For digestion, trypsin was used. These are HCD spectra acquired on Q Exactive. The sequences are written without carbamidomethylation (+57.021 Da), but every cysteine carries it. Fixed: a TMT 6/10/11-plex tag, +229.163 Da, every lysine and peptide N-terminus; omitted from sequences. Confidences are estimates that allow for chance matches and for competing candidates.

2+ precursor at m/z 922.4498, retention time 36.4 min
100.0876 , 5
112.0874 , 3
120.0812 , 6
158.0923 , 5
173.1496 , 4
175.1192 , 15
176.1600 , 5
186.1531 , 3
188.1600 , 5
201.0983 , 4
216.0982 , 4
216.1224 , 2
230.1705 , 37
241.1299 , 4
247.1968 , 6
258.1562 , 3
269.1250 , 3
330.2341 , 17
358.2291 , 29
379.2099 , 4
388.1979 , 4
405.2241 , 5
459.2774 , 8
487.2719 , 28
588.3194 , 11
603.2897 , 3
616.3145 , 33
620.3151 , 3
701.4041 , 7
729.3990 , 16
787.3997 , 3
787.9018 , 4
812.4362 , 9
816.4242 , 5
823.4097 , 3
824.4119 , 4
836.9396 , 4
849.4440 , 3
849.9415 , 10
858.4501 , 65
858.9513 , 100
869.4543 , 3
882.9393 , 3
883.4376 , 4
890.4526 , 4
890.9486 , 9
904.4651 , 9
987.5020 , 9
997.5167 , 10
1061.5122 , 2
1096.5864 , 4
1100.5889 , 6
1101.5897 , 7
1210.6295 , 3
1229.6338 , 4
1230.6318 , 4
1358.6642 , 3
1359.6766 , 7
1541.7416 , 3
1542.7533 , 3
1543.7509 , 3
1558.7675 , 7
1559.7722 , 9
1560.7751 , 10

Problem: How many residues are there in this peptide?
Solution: A total of 13 residues.

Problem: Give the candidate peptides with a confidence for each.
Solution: QEELM[Oxidation]GQVNTFM[Oxidation]R 99%

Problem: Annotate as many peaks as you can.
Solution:
112.0874  imm. R-NH3
120.0812  imm. F
158.0923  y1-NH3
175.1192  y1
230.1705  cleaved tag
258.1562  y2-CH4SO
330.2341  a1
358.2291  b1
405.2241  y3-CH4SO
459.2774  a2
487.2719  b2
588.3194  a3
616.3145  b3
620.3151  y5-CH4SO
701.4041  a4
729.3990  b4
812.4362  b5-CH4SO
869.4543  b6-CH4SO
890.4526  prec-CH4SO++
890.9486  prec-CH4SO++ M+1
904.4651  y8-CH4SO
997.5167  b7-CH4SO
1061.5122  b7
1096.5864  b8-CH4SO
1210.6295  b9-CH4SO

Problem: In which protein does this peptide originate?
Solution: Deoxyguanosine kinase, mitochondrial (Dguok, Q9QX60), residues 263 to 275.